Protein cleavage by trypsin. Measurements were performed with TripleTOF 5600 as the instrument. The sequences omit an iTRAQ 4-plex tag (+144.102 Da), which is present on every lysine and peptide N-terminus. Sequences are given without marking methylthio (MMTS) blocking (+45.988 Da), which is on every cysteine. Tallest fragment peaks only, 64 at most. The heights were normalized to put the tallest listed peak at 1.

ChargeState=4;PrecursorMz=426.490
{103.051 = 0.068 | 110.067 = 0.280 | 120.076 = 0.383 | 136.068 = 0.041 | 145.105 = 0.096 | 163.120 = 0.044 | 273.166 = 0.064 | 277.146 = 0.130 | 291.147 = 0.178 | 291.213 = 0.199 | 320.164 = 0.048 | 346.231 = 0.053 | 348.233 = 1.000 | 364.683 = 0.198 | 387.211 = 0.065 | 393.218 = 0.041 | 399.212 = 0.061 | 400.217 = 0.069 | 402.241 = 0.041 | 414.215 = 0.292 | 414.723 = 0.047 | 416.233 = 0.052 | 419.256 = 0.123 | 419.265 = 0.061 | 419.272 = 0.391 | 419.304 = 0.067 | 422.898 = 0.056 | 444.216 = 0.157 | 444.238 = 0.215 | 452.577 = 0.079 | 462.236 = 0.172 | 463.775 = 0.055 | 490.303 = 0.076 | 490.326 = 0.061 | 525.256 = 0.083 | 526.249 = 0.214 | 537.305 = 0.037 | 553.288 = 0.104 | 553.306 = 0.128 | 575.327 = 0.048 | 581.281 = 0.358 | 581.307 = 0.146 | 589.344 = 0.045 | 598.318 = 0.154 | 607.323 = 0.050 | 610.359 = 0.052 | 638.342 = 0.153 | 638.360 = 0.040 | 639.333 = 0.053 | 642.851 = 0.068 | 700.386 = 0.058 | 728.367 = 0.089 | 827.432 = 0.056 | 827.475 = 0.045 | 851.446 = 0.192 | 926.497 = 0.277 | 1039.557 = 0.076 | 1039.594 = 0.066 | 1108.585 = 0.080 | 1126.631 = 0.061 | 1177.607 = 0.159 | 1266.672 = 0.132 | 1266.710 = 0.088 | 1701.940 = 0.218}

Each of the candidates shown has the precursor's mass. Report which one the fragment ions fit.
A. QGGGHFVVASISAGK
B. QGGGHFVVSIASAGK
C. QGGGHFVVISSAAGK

QGGGHFVVISSAAGK, option C.

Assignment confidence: 99%
Peak annotations: b_1 (273.166), b_5(2+) (291.147), y_1 (291.213), y_2 (348.233), b_6(2+) (364.683), b_3 (387.211), y_3-NH3 (402.241), b_7(2+) (414.215), y_3 (419.272), b_4 (444.238), y_4 (490.303), b_5 (581.281), b_11-H2O(2+) (598.318), b_11(2+) (607.323), b_12(2+) (642.851), b_6 (728.367), b_7 (827.432), b_8 (926.497), b_9 (1039.594), b_10-H2O (1108.585), b_10 (1126.631), b_12-H2O (1266.672)